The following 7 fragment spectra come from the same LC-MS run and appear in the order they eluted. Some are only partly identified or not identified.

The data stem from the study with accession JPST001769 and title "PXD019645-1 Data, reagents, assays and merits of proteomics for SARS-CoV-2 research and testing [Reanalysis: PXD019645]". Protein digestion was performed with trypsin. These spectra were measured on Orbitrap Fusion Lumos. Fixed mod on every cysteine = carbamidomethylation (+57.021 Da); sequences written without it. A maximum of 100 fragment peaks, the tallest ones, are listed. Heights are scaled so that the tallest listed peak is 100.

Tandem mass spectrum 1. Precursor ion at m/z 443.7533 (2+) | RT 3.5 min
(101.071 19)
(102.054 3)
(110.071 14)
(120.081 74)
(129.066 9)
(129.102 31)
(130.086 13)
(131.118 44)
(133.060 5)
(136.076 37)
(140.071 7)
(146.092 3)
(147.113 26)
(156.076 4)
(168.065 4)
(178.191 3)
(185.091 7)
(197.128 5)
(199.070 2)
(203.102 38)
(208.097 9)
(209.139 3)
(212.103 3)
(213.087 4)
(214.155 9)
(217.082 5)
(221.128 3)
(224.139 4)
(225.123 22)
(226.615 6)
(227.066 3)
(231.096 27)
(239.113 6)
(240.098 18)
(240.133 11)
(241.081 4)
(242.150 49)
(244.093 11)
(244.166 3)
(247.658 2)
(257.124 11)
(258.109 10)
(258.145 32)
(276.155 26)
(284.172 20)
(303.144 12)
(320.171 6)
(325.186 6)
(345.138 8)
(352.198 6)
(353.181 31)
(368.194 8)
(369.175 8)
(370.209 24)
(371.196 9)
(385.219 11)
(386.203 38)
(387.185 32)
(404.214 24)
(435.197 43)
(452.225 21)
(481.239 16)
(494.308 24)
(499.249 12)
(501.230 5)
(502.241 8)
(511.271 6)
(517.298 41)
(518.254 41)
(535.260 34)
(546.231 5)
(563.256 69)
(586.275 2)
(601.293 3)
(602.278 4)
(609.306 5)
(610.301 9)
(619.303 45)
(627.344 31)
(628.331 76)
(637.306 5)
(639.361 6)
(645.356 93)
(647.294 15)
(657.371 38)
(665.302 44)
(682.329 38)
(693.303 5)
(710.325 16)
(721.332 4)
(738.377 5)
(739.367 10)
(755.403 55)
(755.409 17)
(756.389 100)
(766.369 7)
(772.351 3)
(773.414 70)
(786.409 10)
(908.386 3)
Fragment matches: 101.071 immonium Q; 102.054 immonium E; 129.102 y1-H2O; 130.086 y1-NH3; 147.113 y1; 214.155 a2; 224.139 b2-H2O; 225.123 b2-NH3; 240.098 internal-QE-H2O; 242.150 b2; 257.124 internal-QQ; 258.109 internal-QE; 258.145 y2-H2O; 276.155 y2; 352.198 b3-H2O; 353.181 b3-NH3; 370.209 b3; 386.203 y3-H2O; 387.185 y3-NH3; 404.214 y3; 499.249 internal-QLQE; 517.298 y4; 627.344 y5-H2O; 628.331 y5-NH3; 645.356 y5; 755.403 y6-H2O; 756.389 y6-NH3; 773.414 y6
Leading candidate: IQQLQEK (prob. 0.60) / LQQIQEK (prob. 0.35)

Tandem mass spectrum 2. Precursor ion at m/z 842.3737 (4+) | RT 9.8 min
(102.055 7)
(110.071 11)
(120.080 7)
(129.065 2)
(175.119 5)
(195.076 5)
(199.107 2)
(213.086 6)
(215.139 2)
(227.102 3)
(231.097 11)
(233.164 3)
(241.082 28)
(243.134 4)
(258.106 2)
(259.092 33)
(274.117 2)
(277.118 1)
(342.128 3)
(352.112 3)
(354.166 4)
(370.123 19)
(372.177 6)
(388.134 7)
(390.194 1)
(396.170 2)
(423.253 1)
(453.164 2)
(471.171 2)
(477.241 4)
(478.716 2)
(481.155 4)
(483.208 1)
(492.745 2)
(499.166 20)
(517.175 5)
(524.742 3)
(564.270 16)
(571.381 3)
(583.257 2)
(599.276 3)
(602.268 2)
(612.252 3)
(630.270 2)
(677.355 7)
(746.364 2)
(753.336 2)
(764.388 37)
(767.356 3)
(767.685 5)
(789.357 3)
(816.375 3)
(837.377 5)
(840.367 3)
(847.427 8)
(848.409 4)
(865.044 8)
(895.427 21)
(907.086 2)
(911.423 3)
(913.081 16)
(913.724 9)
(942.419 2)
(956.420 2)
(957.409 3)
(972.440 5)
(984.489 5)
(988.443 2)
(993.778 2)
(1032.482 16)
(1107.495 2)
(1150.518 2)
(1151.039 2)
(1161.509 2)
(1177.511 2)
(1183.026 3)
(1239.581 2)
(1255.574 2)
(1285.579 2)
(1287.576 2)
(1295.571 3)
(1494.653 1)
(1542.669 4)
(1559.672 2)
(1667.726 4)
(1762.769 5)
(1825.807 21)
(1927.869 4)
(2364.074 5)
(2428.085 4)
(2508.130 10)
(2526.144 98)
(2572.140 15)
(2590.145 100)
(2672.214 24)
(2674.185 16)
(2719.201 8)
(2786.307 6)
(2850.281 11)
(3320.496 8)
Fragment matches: 102.055 a1; 110.071 immonium H; 120.080 immonium F; 175.119 y1; 199.107 internal-PE-CO; 215.139 internal-EL-CO; 227.102 internal-PE; 231.097 a2; 241.082 b2-H2O; 243.134 internal-EL; 258.106 internal-EQ; 259.092 b2; 354.166 internal-EEL-H2O; 370.123 b3-H2O; 372.177 internal-EEL; 388.134 b3; 477.241 y5; 499.166 b4-H2O; 517.175 b4; 564.270 y6; 599.276 internal-PESER; 602.268 a5; 612.252 b5-H2O; 630.270 b5; 677.355 y7; 753.336 y14++; 764.388 y8; 895.427 y9; 913.081 y24+++; 993.778 y26+++; 1032.482 y10; 1161.509 y11; 1295.571 y23++; 1927.869 y18-CH4SO; 2364.074 y21; 2526.144 y23-CH4SO; 2572.140 y23-H2O; 2590.145 y23; 2719.201 y24-H2O; 2786.307 y25-CH4SO; 2850.281 y25
Leading candidate: EEEELFPESERPEM[+15.9949]LSEQEHMSISGSSAR (prob. 0.95)
Chemical formula: C138H216N38O56S2; Monoisotopic mass: 3365.4664 Da; Backbone bonds with an ion: 15 of 28; Order not shown by the fragments: P7-E8, S9-L15, S16-Q18, G25-A28

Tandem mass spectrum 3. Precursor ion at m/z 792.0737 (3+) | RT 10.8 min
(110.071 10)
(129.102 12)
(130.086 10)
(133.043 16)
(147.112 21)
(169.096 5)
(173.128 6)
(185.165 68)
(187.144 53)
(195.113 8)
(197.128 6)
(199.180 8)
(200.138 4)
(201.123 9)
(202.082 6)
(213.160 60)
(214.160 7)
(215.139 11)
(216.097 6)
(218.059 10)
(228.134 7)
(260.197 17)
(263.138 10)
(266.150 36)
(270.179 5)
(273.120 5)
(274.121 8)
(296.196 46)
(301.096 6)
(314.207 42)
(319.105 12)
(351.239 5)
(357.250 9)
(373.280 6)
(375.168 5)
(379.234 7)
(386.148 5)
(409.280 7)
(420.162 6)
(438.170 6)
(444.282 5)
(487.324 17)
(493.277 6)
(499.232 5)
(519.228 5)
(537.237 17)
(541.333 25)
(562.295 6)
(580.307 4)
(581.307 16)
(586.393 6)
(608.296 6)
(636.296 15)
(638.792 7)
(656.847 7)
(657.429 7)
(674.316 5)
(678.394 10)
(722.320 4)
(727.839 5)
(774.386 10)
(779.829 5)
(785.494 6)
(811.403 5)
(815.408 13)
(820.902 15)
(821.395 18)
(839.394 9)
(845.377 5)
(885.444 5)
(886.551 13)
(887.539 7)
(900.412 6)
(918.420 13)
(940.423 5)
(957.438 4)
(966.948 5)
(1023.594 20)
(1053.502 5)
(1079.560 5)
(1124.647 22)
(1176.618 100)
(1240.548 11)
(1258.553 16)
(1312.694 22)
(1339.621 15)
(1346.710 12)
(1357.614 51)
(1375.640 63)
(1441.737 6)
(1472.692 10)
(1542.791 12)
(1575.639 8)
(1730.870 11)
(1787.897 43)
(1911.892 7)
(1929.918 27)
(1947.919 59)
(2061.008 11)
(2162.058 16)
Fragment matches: 110.071 immonium H; 129.102 y1-H2O; 130.086 y1-NH3; 133.043 immonium C(cam); 147.112 y1; 173.128 internal-VT-CO; 185.165 a2; 187.144 y3++; 197.128 internal-TI-H2O; 200.138 internal-NL-CO; 201.123 internal-VT; 213.160 b2; 215.139 internal-TI; 218.059 internal-CG; 228.134 internal-NL; 260.197 y2; 274.121 internal-IC; 296.196 b3-H2O; 301.096 internal-CGT-H2O; 314.207 b3; 319.105 internal-CGT; 373.280 y3; 375.168 internal-TIC; 409.280 b4-H2O; 487.324 y4; 586.393 y5; 657.429 y6; 785.494 y7; 885.444 y17-H2O++; 1023.594 y9; 1124.647 y10; 1312.694 y12; 1441.737 y13; 1542.791 y14; 1730.870 y16; 1787.897 y17; 1929.918 y18-H2O; 1947.919 y18; 2061.008 y19; 2162.058 y20
Leading candidate: IVTICGTSTEGMTHTQAVNLLK (prob. 0.99)
Chemical formula: C100H172N28O34S2; Monoisotopic mass: 2373.2032 Da; Backbone bonds with an ion: 17 of 21; Order not shown by the fragments: I1-V2, T7-S8, G11-M12, H14-T15

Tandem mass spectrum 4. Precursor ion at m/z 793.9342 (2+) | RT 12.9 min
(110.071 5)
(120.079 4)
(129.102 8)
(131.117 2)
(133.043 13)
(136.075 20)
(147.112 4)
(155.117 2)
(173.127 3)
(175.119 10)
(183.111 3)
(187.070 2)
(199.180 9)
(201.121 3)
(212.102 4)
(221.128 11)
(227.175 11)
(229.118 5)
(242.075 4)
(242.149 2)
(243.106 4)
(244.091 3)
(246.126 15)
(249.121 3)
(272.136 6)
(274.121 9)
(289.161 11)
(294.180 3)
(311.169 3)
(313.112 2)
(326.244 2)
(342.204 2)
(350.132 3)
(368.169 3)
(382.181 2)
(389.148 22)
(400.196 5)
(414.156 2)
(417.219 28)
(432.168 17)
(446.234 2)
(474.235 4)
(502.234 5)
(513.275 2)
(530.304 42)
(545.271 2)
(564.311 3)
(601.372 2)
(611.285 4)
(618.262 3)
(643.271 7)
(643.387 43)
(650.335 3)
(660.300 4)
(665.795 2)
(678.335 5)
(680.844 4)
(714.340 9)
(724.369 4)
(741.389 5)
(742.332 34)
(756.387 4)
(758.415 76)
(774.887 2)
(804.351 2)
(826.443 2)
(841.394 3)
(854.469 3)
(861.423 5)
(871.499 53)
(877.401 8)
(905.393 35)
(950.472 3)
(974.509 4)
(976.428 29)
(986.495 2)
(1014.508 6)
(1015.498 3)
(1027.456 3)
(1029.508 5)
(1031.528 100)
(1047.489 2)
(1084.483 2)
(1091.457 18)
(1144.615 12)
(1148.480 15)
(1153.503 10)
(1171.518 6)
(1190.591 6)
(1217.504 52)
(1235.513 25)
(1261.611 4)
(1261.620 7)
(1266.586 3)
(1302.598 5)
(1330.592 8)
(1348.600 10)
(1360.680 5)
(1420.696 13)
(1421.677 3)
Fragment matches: 110.071 immonium H; 120.079 immonium F; 129.102 y1-H2O; 147.112 y1; 199.180 a2; 227.175 b2; 326.244 b3; 545.271 y9++; 611.285 y5; 680.844 y12++; 724.369 y6; 861.423 y7; 974.509 y8; 1190.591 y10; 1261.620 y11; 1360.680 y12
Leading candidate: ILVATDIHLGFMEK (prob. 0.90)
Chemical formula: C73H119N17O20S; Monoisotopic mass: 1585.8538 Da; Backbone bonds with an ion: 9 of 13; Order not shown by the fragments: G10-E13
Probable co-eluting peptide: M[+15.9949]FHPNVYADGSICLDILQNR (3+, m/z 793.71): 175.119 y1; 289.161 y2; 417.219 y3; 432.168 b3; 530.304 y4; 643.387 y5; 742.332 b6; 758.415 y6; 871.499 y7; 905.393 b7; 976.428 b8; 1031.528 y8; 1091.457 b9; 1144.615 y9; 1148.480 b10; 1235.513 b11; 1348.600 b12

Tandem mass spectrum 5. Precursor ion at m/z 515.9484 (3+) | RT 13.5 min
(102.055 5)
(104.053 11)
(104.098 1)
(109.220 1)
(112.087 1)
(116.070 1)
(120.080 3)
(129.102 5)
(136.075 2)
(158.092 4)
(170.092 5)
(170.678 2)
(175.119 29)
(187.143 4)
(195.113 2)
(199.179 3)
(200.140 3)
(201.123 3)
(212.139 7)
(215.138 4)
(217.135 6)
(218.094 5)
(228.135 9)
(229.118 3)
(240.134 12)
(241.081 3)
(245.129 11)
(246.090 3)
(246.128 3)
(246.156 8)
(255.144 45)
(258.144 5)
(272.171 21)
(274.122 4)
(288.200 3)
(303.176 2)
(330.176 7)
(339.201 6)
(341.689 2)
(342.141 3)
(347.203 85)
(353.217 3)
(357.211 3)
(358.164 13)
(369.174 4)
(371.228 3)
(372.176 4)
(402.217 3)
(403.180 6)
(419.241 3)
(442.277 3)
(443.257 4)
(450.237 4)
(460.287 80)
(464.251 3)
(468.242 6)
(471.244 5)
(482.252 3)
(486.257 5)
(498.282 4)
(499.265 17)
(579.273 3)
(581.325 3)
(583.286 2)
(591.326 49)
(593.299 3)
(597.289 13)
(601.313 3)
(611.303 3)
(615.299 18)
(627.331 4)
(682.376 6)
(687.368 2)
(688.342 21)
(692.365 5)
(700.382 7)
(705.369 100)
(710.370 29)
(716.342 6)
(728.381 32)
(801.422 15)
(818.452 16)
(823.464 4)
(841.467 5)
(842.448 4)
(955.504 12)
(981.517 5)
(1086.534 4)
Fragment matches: 102.055 a1; 104.053 immonium M; 112.087 immonium R-NH3; 158.092 y1-NH3; 175.119 y1; 187.143 internal-LT-CO; 200.140 internal-LN-CO; 201.123 internal-VE-CO; 215.138 internal-LT; 218.094 internal-NM-CO; 228.135 internal-LN; 229.118 internal-VE; 240.134 b2-H2O; 246.090 internal-NM; 246.156 y2; 258.144 b2; 330.176 y3-NH3; 339.201 b3-H2O; 347.203 y3; 357.211 b3; 372.176 internal-EEI; 442.277 y4-H2O; 443.257 y4-NH3; 460.287 y4; 468.242 b4-H2O; 471.244 internal-VEEI; 486.257 b4; 591.326 y5; 597.289 b5-H2O; 615.299 b5; 688.342 y6-NH3; 700.382 y12-NH3++; 705.369 y6; 710.370 b6-H2O; 728.381 b6; 801.422 y7-NH3; 818.452 y7; 841.467 b7; 955.504 b8
Leading candidate: EKVEEILNMLTAR (prob. 0.99)
Chemical formula: C66H116N18O22S; Monoisotopic mass: 1544.8232 Da; Backbone bonds with an ion: 11 of 12; Order not shown by the fragments: E1-K2

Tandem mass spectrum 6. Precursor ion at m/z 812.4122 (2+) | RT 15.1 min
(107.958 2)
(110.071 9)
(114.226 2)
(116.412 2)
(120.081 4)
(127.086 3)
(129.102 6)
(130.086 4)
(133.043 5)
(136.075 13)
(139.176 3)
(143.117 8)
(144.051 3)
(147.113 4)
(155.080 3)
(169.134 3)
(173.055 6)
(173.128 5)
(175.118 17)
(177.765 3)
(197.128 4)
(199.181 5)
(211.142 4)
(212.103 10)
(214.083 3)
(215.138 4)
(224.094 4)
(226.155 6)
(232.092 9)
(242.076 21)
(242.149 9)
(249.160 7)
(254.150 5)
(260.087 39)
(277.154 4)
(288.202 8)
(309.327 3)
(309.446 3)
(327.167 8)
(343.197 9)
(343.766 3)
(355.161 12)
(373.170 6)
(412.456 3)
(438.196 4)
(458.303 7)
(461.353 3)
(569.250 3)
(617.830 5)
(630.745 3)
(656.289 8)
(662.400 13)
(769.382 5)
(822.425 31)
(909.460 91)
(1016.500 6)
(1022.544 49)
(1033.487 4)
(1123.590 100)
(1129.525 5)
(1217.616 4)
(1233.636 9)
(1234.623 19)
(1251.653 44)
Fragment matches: 120.081 immonium F; 133.043 immonium C(cam); 173.055 b2; 175.118 y1; 197.128 internal-TL-H2O; 215.138 internal-TL; 232.092 a3; 242.076 b3-H2O; 242.149 internal-LQ; 260.087 b3; 288.202 y2; 343.197 internal-LQT; 355.161 b4-H2O; 373.170 b4; 458.303 y4; 662.400 y6; 822.425 y7; 909.460 y8; 1022.544 y9; 1123.590 y10; 1233.636 y11-H2O; 1234.623 y11-NH3; 1251.653 y11
Leading candidate: DGSLQTLSCGFGILR (prob. 0.99)
Chemical formula: C69H114N20O23S; Monoisotopic mass: 1622.8086 Da; Backbone bonds with an ion: 11 of 14; Order not shown by the fragments: D1-G2, G10-F11, G12-I13

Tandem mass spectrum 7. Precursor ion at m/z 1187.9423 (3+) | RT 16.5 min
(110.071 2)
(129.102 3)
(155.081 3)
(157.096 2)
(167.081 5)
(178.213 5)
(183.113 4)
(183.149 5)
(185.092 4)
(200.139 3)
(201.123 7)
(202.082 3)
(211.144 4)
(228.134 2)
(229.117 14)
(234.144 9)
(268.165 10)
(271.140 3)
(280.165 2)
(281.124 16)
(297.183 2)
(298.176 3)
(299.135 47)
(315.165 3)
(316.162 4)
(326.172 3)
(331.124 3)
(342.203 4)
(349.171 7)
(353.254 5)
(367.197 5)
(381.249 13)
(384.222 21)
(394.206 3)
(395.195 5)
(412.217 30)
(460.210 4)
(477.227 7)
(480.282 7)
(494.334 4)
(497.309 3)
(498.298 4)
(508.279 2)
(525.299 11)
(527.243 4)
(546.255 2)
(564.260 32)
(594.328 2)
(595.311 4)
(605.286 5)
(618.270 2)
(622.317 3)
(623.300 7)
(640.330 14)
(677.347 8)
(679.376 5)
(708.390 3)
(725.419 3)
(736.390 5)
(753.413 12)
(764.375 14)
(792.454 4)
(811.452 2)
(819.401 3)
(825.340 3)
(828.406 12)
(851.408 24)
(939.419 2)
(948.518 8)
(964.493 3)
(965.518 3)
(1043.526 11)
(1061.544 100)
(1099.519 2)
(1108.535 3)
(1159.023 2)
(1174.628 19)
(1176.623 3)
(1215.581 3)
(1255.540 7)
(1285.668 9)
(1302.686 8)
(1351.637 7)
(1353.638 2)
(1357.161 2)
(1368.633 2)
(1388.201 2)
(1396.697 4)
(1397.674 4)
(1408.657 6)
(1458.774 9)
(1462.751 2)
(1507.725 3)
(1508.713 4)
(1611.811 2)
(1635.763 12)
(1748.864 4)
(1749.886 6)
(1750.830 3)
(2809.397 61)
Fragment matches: 110.071 immonium H; 129.102 y1-H2O; 155.081 internal-PG; 157.096 internal-GV; 167.081 internal-PS-H2O; 183.149 internal-LP-CO; 185.092 internal-PS; 200.139 internal-NL-CO; 201.123 a2; 202.082 internal-SN; 211.144 internal-LP; 228.134 internal-NL; 229.117 b2; 234.144 y2; 268.165 internal-LPG; 280.165 internal-LPS-H2O; 281.124 internal-PSN-H2O; 298.176 internal-LPS; 299.135 internal-PSN; 315.165 internal-SNL; 326.172 internal-DLP; 331.124 internal-SQD; 342.203 b3; 349.171 y3; 381.249 internal-LPGL; 412.217 internal-LPSN; 477.227 y4; 494.334 internal-PGLIL; 508.279 b5-H2O; 546.255 y5-H2O; 564.260 y5; 622.317 b6-H2O; 623.300 b6-NH3; 640.330 b6; 677.347 y6; 725.419 a7; 736.390 b7-NH3; 753.413 b7; 764.375 y7; 851.408 y8; 964.493 y9; 1043.526 y10-H2O; 1061.544 y10; 1174.628 y11; 1285.668 y12-NH3; 1302.686 y12; 1396.697 y26-NH3++; 1458.774 y14; 2809.397 y26
Leading candidate: LDLPSNLPGLILTSEHCNEGVQLPLSSLSQDSK (prob. 0.99)
Chemical formula: C153H253N41O54S; Monoisotopic mass: 3560.8032 Da; Backbone bonds with an ion: 16 of 32; Order not shown by the fragments: L1-D2, P4-N6, P8-E19, G20-V21, S32-K33